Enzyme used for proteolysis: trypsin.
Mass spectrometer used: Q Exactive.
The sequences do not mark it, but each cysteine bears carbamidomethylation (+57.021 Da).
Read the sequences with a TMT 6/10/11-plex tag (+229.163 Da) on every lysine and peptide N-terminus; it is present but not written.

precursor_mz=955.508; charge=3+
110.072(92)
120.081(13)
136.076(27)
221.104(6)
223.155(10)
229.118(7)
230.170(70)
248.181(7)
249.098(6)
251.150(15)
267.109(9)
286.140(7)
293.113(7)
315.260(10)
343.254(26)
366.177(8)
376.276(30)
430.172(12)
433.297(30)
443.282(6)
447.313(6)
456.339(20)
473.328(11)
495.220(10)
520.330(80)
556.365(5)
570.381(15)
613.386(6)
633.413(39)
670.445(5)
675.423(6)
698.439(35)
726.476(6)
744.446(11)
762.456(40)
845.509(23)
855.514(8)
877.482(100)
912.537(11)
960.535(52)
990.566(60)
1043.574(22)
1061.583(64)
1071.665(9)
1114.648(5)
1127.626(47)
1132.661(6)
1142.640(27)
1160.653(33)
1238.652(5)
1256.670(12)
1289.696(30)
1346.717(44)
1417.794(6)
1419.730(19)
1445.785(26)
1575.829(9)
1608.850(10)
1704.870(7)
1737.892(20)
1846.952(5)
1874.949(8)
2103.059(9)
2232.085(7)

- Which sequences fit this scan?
  LLNQFDTVEGVYEHLDEISGK
Match probability: 99%

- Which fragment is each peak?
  {"y6": 877.482, "Imm-H": 110.072, "y3": 520.330, "whole tag": 230.170, "b7": 1061.583, "y7": 990.566, "b6": 960.535, "y8": 1127.626, "b10": 1346.717, "y5": 762.456, "y4": 633.413, "b4": 698.439, "b8": 1160.653, "y2": 433.297, "y1": 376.276, "b9": 1289.696, "b8-H2O": 1142.640, "Imm-Y": 136.076, "b11": 1445.785, "b1": 343.254, "b5": 845.509, "b7-H2O": 1043.574, "b13": 1737.892, "b2": 456.339, "y10": 1419.730, "HL internal": 251.150, "b3": 570.381, "Imm-F": 120.081, "y9": 1256.670, "YEH internal": 430.172, "y5-H2O": 744.446, "b12": 1608.850, "a1": 315.260, "EHLD internal": 495.220, "HL-CO internal": 223.155, "EH internal": 267.109, "b16": 2103.059, "y12": 1575.829, "b14": 1874.949, "HLD internal": 366.177, "y13": 1704.870, "VEG internal": 286.140, "b17": 2232.085, "YE internal": 293.113, "VE internal": 229.118, "a11": 1417.794, "EH-H2O internal": 249.098, "a8": 1132.661, "a14": 1846.952, "a4": 670.445, "y9-H2O": 1238.652}

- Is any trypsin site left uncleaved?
  No site was missed.